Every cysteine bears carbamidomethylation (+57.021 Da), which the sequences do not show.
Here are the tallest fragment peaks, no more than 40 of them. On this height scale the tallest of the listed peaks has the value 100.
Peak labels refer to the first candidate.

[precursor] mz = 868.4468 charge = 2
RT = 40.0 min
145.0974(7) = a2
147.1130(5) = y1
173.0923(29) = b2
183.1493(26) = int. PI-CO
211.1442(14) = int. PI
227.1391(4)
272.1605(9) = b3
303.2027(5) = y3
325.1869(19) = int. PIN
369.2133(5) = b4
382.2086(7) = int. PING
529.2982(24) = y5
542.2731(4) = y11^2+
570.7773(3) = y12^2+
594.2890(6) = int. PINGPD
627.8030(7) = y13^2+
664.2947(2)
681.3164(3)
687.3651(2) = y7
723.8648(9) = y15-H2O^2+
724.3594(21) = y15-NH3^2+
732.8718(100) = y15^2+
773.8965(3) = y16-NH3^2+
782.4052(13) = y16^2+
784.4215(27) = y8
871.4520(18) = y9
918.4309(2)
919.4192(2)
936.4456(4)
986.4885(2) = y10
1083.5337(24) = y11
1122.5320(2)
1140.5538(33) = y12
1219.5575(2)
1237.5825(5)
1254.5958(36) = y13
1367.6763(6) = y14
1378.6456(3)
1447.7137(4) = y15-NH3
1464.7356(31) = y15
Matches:
1. TAVPINGPDSPGTPEGVK	99%
Modifications: none; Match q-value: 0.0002; Source protein: Dipeptidyl-peptidase 5 (AO090011000795-A, Q9Y8E3); Location: 274-291; Species: Aspergillus oryzae; Neutral mass: 1734.879 Da

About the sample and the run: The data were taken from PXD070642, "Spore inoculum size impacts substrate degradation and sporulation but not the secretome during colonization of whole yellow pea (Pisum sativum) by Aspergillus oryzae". The study's record names Lathyrus oleraceus and Aspergillus oryzae RIB40. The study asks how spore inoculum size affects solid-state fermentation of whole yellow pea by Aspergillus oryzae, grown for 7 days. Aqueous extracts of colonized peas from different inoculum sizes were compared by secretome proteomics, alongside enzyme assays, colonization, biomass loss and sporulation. Experimental condition: material: aqueous extract of colonized pea; time: 7 days; medium: whole yellow pea (solid-state fermentation). The sample was digested using trypsin. The mass spectrometer was Orbitrap Exploris 480.